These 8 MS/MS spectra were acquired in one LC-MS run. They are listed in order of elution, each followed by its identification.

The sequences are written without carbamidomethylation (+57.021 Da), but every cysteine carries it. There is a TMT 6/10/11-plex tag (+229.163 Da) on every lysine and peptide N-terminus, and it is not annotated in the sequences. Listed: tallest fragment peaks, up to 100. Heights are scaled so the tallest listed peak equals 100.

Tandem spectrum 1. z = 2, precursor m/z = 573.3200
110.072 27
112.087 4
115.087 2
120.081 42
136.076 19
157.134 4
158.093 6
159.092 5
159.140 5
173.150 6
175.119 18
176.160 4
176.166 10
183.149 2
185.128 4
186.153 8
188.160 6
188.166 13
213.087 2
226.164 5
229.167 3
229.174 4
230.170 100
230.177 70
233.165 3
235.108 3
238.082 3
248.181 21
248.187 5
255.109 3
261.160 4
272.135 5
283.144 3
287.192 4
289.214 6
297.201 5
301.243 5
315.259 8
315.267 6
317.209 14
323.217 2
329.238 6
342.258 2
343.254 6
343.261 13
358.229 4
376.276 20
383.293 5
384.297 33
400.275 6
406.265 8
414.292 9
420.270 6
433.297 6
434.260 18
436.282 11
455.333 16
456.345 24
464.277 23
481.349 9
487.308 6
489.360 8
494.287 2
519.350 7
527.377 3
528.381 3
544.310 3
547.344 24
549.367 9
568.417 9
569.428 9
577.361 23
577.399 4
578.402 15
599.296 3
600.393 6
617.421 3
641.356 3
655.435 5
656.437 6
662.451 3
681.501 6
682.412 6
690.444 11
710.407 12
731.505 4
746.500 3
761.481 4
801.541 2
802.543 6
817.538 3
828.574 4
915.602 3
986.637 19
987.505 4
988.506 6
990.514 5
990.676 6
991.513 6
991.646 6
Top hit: GFLYFNR
Assignment confidence: very likely
PTMs: only the fixed ones; Bond coverage: 5 of 6; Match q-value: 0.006
Fragment annotation: y1 (175.119); y4 (599.296); b1 (287.192); b2 (434.260); b3 (547.344); b4 (710.407); y1-NH3 (158.093); y2-NH3 (272.135); a2 (406.265); a3 (519.350); a4 (682.412); imm. R-NH3 (112.087); imm. F (120.081); imm. Y (136.076); tag ion (230.170)

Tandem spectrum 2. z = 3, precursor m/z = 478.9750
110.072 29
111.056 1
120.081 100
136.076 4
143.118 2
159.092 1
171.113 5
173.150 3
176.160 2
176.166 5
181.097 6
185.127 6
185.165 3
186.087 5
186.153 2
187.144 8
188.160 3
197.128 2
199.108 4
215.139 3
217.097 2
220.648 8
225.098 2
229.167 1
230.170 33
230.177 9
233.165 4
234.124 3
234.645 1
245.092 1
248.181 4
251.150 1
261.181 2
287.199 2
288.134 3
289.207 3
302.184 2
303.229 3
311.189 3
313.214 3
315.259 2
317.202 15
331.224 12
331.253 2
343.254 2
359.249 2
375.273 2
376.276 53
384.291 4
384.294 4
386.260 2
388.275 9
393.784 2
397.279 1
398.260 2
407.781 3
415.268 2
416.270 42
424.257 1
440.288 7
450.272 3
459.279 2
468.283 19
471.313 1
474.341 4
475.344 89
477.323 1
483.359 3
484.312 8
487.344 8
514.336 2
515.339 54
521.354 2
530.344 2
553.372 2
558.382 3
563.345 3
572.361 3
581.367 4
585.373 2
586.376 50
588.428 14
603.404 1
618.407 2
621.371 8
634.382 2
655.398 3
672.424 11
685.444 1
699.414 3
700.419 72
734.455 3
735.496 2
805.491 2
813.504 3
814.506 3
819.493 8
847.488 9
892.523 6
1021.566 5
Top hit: SVVANFIVK
Assignment confidence: near certain
PTMs: only the fixed ones; Bond coverage: 8 of 8; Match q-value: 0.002
Fragment annotation: y1 (376.276); y2 (475.344); y3 (588.428); y4 (735.496); b1 (317.202); b2 (416.270); b3 (515.339); b4 (586.376); b5 (700.419); b6 (847.488); y1-NH3 (359.249); b2-H2O (398.260); a1 (289.207); a2 (388.275); a3 (487.344); a4 (558.382); a5 (672.424); a6 (819.493); int VA-CO (143.118); int VA (171.113); int AN (186.087); imm. F (120.081); tag ion (230.170)

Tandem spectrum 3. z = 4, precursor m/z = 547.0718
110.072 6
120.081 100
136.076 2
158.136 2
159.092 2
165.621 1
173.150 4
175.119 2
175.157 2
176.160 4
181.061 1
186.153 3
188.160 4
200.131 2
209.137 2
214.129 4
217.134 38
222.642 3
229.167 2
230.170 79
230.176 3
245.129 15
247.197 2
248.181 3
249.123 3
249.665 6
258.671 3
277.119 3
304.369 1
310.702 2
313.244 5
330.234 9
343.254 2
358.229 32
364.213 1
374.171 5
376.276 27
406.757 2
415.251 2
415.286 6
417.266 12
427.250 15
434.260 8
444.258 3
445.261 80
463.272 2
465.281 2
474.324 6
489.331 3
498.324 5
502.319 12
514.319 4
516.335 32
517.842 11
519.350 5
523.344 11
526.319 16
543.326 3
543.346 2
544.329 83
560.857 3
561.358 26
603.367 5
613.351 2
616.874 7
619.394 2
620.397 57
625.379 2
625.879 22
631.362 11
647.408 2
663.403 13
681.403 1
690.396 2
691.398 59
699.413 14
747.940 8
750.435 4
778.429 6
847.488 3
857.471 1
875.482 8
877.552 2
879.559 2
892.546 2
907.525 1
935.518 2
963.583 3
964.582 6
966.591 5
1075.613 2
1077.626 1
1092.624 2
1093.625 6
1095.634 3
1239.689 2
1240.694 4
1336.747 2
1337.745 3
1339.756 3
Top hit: QSVFPFESGKPFK
Assignment confidence: near certain
PTMs: only the fixed ones; Bond coverage: 12 of 12; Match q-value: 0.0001
Fragment annotation: y1 (376.276); y2 (523.344); y3 (620.397); y3²⁺ (310.702); y4²⁺ (489.331); y5²⁺ (517.842); y6²⁺ (561.358); y7²⁺ (625.879); y8²⁺ (699.413); y9²⁺ (747.940); b1 (358.229); b2 (445.261); b3 (544.329); b4 (691.398); b6 (935.518); y3-NH3 (603.367); y7-H2O²⁺ (616.874); b2-H2O (427.250); b3-H2O (526.319); a1 (330.234); a2 (417.266); a3 (516.335); a4 (663.403); a6 (907.525); int FP-CO (217.134); int FP (245.129); int FE-CO (249.123); int FE (277.119); int PFE (374.171); int GK (415.286); int SGK (502.319); int ESGK (631.362); int PFESGK (875.482); imm. F (120.081); tag ion (230.170)

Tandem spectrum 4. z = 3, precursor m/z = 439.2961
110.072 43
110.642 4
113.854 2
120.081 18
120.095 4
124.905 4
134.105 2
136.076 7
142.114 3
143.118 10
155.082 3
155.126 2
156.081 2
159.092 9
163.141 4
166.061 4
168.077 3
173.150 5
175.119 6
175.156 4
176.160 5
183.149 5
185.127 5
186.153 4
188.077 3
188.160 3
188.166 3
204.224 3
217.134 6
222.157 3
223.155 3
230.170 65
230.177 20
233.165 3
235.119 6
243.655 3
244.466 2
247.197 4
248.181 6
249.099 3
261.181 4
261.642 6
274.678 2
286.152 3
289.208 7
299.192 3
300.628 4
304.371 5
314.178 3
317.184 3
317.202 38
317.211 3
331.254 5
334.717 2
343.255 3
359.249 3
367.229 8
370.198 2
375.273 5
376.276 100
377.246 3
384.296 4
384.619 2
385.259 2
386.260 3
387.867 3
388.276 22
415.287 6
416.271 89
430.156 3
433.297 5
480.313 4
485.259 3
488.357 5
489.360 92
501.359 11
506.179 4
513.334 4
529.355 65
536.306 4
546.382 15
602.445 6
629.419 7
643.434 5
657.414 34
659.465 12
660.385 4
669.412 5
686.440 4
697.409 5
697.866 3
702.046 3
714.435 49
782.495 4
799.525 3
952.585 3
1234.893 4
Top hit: SVLQGLLK
Assignment confidence: near certain
PTMs: only the fixed ones; Bond coverage: 7 of 7; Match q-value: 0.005
Fragment annotation: y1 (376.276); y2 (489.360); y3 (602.445); y4 (659.465); b1 (317.202); b2 (416.271); b3 (529.355); b4 (657.414); b5 (714.435); y1-NH3 (359.249); b5-NH3 (697.409); a1 (289.208); a2 (388.276); a3 (501.359); a4 (629.419); a5 (686.440); tag ion (230.170)

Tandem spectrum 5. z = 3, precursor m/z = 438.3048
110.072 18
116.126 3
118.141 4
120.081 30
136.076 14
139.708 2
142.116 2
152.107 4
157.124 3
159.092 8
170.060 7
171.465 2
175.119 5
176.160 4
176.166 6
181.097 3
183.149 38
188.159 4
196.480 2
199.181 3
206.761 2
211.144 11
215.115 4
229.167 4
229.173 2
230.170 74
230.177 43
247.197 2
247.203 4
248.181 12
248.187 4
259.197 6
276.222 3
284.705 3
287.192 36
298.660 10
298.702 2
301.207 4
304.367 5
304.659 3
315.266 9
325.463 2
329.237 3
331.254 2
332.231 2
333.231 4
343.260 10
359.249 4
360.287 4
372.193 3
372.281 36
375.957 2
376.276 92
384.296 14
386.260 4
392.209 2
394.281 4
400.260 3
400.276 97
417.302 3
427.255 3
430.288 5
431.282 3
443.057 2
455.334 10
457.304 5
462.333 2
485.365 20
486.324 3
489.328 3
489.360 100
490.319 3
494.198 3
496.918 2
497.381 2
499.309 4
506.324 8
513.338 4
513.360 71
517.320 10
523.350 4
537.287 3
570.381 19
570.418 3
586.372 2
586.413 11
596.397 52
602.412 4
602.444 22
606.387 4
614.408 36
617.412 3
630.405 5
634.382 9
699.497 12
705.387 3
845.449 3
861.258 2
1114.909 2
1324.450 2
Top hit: GLLTPIIK
Assignment confidence: near certain
PTMs: only the fixed ones; Bond coverage: 7 of 7; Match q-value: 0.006
Fragment annotation: y1 (376.276); y2 (489.360); y3 (602.444); y4 (699.497); b1 (287.192); b2 (400.276); b3 (513.360); b4 (614.408); y1-NH3 (359.249); b4-H2O (596.397); a1 (259.197); a2 (372.281); a3 (485.365); a4 (586.413); int PI-CO (183.149); int PI (211.144); tag ion (230.170)

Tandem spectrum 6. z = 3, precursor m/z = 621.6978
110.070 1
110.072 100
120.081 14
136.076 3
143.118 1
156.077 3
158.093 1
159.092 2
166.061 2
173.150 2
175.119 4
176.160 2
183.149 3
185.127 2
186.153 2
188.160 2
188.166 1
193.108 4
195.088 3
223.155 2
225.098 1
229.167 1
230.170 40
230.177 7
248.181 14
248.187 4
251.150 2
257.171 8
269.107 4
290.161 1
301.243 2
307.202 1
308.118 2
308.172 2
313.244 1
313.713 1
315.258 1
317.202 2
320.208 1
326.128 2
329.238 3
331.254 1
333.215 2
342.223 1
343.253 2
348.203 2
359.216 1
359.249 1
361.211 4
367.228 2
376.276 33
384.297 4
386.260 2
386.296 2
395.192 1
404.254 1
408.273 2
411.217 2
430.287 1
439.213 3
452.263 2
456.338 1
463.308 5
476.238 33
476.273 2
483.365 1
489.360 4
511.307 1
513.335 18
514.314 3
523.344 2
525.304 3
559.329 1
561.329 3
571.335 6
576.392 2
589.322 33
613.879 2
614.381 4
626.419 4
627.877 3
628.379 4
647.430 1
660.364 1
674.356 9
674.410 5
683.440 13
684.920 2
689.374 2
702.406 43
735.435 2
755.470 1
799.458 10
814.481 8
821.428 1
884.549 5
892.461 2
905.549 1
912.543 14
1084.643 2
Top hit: MDLLPLHMGLHK
Assignment confidence: near certain
PTMs: only the fixed ones; Bond coverage: 11 of 11; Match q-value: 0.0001
Fragment annotation: y1 (376.276); y2 (513.335); y2²⁺ (257.171); y3 (626.419); y3²⁺ (313.713); y4 (683.440); y4²⁺ (342.223); y5 (814.481); y6²⁺ (476.273); b1 (361.211); b2 (476.238); b3 (589.322); b4 (702.406); b5 (799.458); b6 (912.543); b7²⁺ (525.304); y1-NH3 (359.249); a1 (333.215); a3 (561.329); a4 (674.410); a6 (884.549); int LH-CO (223.155); int LH (251.150); int HM (269.107); int GLH (308.172); int HMG (326.128); int PLH (348.203); int LHMG (439.213); imm. H (110.072); tag ion (230.170)

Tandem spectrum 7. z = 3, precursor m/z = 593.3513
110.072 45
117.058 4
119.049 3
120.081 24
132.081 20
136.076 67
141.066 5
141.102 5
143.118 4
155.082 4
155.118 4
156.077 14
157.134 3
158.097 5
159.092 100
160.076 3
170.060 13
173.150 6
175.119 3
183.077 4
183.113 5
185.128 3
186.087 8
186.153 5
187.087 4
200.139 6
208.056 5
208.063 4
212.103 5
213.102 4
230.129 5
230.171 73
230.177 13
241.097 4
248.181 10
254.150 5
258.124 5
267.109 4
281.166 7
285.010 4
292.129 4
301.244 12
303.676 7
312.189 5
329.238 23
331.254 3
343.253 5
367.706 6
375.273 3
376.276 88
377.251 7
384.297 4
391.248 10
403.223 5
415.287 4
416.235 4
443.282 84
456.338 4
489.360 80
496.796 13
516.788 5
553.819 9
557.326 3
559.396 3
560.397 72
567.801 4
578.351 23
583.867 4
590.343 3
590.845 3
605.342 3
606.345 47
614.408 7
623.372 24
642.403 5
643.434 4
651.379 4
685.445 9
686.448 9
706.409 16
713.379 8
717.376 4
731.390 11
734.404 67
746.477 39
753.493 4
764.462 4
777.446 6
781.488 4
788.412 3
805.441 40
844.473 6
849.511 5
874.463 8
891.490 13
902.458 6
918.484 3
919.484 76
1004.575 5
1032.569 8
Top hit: VNYQANIWALK
Assignment confidence: near certain
PTMs: only the fixed ones; Bond coverage: 10 of 10; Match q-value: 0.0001
Fragment annotation: y1 (376.276); y2 (489.360); y3 (560.397); y4 (746.477); b1 (329.238); b2 (443.282); b3 (606.345); b4 (734.404); b5 (805.441); b6 (919.484); b7 (1032.569); b4-NH3 (717.376); b5-NH3 (788.412); b6-NH3 (902.458); a1 (301.244); a2 (415.287); a3 (578.351); a4 (706.409); a5 (777.446); a6 (891.490); a7 (1004.575); int AL-CO (157.134); int AL (185.128); int AN (186.087); int WA-CO (230.129); int WA (258.124); int YQ (292.129); imm. Y (136.076); imm. W (159.092); tag ion (230.171)

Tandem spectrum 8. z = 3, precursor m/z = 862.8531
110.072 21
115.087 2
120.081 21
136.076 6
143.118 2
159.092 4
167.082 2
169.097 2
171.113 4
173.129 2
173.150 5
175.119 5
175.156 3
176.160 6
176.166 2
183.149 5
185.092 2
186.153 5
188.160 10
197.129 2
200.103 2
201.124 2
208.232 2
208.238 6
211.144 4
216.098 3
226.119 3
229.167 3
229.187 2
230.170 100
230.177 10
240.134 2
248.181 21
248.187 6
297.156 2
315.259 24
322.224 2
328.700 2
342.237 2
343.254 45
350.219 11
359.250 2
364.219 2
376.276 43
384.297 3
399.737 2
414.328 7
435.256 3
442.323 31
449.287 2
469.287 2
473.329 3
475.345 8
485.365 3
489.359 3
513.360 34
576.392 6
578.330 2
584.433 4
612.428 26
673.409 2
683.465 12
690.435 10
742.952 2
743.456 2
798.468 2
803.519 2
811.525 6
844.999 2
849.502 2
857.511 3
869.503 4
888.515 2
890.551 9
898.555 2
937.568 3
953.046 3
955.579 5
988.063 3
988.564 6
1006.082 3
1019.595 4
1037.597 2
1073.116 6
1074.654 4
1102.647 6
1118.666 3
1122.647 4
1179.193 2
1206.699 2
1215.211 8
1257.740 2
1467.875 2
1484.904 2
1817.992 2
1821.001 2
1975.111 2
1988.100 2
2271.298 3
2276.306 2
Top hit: LVAVAQSGFPLRVESINTVK
Assignment confidence: near certain
PTMs: only the fixed ones; Bond coverage: 17 of 19; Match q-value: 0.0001
Fragment annotation: y1 (376.276); y2 (475.345); y3 (576.392); y4 (690.435); y5 (803.519); y6 (890.551); y7 (1019.595); y8 (1118.666); y11 (1484.904); y11²⁺ (742.952); y13²⁺ (844.999); y14²⁺ (888.515); y16 (1975.111); y16²⁺ (988.063); y17²⁺ (1037.597); y18²⁺ (1073.116); y19²⁺ (1122.647); b1 (343.254); b2 (442.323); b3 (513.360); b4 (612.428); b5 (683.465); b6 (811.525); b7 (898.555); b8 (955.579); b9 (1102.647); b17²⁺ (1006.082); y1-NH3 (359.250); y4-NH3 (673.409); y9-NH3 (1257.740); y11-NH3 (1467.875); b8-H2O (937.568); a1 (315.259); a2 (414.328); a3 (485.365); a4 (584.433); a9 (1074.654); int VA-CO (143.118); int VA (171.113); int SI-CO (173.129); int PL-CO (183.149); int AQ (200.103); int SI (201.124); int PL (211.144); int QS (216.098); imm. F (120.081); tag ion (230.170); y11²⁺ iso1 (743.456); y16²⁺ iso1 (988.564)

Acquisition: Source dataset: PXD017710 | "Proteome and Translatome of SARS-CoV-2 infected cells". The sample material stems from Homo sapiens. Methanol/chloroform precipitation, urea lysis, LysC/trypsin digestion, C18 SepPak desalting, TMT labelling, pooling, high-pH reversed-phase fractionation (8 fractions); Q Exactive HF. Sample details: run type: fraction series; material: cells; fraction: 8. The protein sample was treated with trypsin for digestion. Note that the data were acquired on Q Exactive HF with HCD fragmentation.